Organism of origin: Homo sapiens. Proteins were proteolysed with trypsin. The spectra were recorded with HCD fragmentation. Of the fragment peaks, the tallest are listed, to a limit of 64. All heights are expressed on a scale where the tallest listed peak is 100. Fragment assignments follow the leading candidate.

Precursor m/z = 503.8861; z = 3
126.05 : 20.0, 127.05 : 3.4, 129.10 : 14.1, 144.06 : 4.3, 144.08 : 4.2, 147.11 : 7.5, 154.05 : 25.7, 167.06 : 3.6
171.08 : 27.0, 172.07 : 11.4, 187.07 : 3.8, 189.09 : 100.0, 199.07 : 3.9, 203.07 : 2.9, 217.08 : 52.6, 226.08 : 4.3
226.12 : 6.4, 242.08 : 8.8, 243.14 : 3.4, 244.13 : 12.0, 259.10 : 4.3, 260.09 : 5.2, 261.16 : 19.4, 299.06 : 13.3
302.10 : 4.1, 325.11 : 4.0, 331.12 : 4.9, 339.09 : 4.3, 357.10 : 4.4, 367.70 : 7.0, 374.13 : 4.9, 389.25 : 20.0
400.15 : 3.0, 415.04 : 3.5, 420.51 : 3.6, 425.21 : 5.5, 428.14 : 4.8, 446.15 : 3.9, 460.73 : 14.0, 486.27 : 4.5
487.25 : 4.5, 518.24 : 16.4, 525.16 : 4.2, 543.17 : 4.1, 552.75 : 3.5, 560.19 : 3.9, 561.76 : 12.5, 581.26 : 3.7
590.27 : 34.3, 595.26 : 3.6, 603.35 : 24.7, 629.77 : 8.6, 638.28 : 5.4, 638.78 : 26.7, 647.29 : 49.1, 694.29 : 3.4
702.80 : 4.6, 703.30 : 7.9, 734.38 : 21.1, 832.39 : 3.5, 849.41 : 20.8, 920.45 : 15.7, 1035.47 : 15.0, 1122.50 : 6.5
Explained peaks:
129.10 → y1-H2O
144.08 → internal NG-CO
147.11 → y1
172.07 → internal NG
187.07 → internal DA
189.09 → a2
199.07 → b2-H2O
203.07 → internal SD
217.08 → b2
242.08 → internal GSD-H2O
243.14 → y2-H2O
244.13 → y2-NH3
259.10 → internal NGS
260.09 → internal GSD
261.16 → y2
302.10 → internal DAD
331.12 → b3
367.70 → y6++
374.13 → internal NGSD
389.25 → y3
425.21 → y7++
460.73 → y8++
486.27 → y4-H2O
487.25 → y4-NH3
518.24 → y9++
552.75 → y10-H2O++
561.76 → y10++
581.26 → y11-H2O++
590.27 → y11++
603.35 → y5
638.28 → y12-H2O++
638.78 → y12-NH3++
647.29 → y12++
702.80 → y13-H2O++
703.30 → y13-NH3++
734.38 → y6
849.41 → y7
920.45 → y8
1035.47 → y9
1122.50 → y10
Putative peptide: SENGSDADMVDKNK
P(correct): 99%
PTMs: none | Molecular formula: C58H96N18O27S | Calculated mass: 1508.6413 Da | Explained intensity: 78% | Source protein: Zinc finger matrin-type protein 4 (ZMAT4, Q9H898) | Protein's organism: Homo sapiens | Observed mass: 1508.636 Da | Stretches of unproven order: S1-E2, V10-D11